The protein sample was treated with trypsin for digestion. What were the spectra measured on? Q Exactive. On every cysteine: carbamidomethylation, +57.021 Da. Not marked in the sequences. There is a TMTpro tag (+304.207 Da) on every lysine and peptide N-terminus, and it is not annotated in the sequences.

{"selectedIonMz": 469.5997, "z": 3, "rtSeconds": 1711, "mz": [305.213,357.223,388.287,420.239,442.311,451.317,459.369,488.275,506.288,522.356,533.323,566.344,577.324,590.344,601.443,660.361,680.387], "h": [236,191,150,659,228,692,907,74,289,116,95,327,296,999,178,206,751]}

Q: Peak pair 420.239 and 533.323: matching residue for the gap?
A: The spacing comes out at 113.084. That corresponds to leucine or isoleucine (L/I), residue mass 113.084.

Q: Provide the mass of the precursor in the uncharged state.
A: Multiplying (m/z − 1.00728) by 3 gives a neutral mass of 1405.777 Da.

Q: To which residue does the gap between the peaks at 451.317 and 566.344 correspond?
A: The gap is 115.027, which matches aspartate (D), residue mass 115.027.

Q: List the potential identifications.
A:
1) DLGHNDK | very high, 99%

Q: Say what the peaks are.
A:
ion	m/z
tag ion	305.213
b(1)	420.239
y(1)	451.317
b(2)	533.323
y(2)	566.344
b(3)	590.344
y(3)	680.387

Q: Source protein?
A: Transducin-like enhancer protein 3 (TLE3, Q04726), residues 303 to 309.

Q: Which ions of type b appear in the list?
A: b1, b2 and b3.

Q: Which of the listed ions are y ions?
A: y1, y2 and y3.